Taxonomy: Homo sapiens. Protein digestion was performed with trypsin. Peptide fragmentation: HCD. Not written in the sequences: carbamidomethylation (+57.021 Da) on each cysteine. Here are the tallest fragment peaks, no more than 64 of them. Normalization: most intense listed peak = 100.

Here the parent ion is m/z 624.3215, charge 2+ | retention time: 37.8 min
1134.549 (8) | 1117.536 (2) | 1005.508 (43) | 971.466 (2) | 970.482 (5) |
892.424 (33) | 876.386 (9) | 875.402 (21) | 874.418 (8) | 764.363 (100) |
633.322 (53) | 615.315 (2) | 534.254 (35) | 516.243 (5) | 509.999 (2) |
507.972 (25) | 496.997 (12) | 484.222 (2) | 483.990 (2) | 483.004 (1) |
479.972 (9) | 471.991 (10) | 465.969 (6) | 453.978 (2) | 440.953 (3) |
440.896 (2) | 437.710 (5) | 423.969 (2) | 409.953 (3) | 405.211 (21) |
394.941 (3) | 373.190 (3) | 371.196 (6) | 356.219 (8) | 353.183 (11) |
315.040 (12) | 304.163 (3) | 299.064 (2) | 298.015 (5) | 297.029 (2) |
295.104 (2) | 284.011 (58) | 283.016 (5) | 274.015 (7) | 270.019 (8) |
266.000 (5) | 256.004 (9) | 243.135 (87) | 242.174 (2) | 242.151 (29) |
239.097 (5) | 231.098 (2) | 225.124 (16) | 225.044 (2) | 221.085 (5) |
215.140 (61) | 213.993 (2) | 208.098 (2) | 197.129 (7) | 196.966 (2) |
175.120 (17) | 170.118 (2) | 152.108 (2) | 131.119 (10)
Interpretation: LELQMVETER 99%
Modifications: none; Molecular formula: C52H90N14O19S; Precursor mass error: +4.6 ppm; Protein match: EF-hand and coiled-coil domain-containing protein 1 (EFCC1, Q9HA90); Organism: Homo sapiens; Precursor neutral mass: 1246.628 Da; Stretches of unproven order: none
Fragment matches: 175.120 [y1] | 215.140 [a2] | 225.124 [b2-H2O] | 231.098 [internal-ET] | 242.151 [internal-LQ] | 243.135 [b2] | 304.163 [y2] | 353.183 [internal-ELQ-H2O] | 356.219 [b3] | 371.196 [internal-ELQ] | 373.190 [internal-LQM] | 405.211 [y3] | 437.710 [y7-H2O++] | 516.243 [y4-H2O] | 534.254 [y4] | 615.315 [b5] | 633.322 [y5] | 764.363 [y6] | 874.418 [y7-H2O] | 875.402 [y7-NH3] | 892.424 [y7] | 1005.508 [y8] | 1134.549 [y9]